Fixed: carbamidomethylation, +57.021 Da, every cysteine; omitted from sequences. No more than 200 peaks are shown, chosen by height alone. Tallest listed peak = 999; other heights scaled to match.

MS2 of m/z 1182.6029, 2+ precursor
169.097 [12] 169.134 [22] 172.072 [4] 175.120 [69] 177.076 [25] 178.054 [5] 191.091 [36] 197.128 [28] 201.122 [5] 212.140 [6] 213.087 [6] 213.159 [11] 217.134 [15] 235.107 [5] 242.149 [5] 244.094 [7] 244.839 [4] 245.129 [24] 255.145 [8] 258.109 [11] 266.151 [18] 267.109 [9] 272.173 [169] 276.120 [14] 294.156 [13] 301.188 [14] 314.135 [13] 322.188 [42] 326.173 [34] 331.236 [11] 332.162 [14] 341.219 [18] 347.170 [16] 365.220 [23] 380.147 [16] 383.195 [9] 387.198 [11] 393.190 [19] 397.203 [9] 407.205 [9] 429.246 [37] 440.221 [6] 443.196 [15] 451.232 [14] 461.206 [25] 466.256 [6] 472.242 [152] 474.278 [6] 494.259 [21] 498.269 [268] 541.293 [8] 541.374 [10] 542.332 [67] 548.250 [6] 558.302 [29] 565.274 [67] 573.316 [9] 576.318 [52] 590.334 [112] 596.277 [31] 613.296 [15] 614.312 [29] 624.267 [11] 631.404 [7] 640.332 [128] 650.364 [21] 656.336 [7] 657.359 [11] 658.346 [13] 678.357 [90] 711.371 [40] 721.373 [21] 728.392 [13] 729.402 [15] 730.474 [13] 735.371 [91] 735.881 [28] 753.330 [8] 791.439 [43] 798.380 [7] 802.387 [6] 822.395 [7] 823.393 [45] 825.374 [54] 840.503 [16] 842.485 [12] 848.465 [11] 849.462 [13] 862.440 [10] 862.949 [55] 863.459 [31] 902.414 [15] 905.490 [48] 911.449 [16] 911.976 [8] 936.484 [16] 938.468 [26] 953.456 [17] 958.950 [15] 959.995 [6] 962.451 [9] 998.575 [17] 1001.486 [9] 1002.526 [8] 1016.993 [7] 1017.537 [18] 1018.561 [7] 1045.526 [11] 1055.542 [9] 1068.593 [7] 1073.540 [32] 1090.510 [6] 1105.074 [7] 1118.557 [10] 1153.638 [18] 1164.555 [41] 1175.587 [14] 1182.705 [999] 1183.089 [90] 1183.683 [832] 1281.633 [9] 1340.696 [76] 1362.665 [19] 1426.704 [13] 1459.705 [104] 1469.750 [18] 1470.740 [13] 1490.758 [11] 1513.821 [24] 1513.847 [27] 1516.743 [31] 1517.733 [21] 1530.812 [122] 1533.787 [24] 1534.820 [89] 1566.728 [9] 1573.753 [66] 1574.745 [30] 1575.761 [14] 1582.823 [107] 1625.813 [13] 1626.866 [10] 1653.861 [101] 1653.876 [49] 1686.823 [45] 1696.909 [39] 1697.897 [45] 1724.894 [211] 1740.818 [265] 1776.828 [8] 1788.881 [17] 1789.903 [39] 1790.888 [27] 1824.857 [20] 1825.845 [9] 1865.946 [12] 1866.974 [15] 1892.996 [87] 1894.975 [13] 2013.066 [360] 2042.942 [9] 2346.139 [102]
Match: AIHENLLGGPPPTELPDDPEPR [90%]
Monoisotopic mass: 2363.1757 Da
Precursor error: +6.6 ppm
Share of listed intensity explained: 19%
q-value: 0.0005
Taxon: Streptomyces rimosus
Neutral mass: 2363.191 Da
Order not shown by the fragments: A1-H3, P11-E14, P16-D17, P19-E20
Interpreted peaks:
| m/z | ion |
|---|---|
| 175.120 | y1+ |
| 255.145 | y2-NH3+ |
| 272.173 | y2+ |
| 322.188 | b3+ |
| 326.173 | internal-LPD |
| 341.219 | internal-NLL |
| 451.232 | b4+ |
| 498.269 | y4+ |
| 541.293 | b11-H2O++ |
| 548.250 | b5-NH3+ |
| 565.274 | b5+ |
| 596.277 | y5-NH3+ |
| 613.296 | y5+ |
| 650.364 | a6+ |
| 678.357 | b6+ |
| 791.439 | b7+ |
| 825.374 | y7+ |
| 848.465 | b8+ |
| 905.490 | b9+ |
| 938.468 | y8+ |
| 1002.526 | b10+ |
| 1362.665 | y12+ |
| 1459.705 | y13+ |
| 1516.743 | y14+ |
| 1573.753 | y15+ |
| 1574.745 | y15+ isotope |
| 1575.761 | y15+ 2nd isotope |
| 1686.823 | y16+ |

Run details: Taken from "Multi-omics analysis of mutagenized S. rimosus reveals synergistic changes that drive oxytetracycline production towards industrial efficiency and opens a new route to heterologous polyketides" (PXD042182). This sample is of Streptomyces rimosus subsp. rimosus origin. Conditions of this sample: material: cells. Proteins were cut into peptides with trypsin. Instrument = Q Exactive HF. These are deconvoluted peaks, so an ion of higher charge, the precursor included, can appear at its 1+ m/z.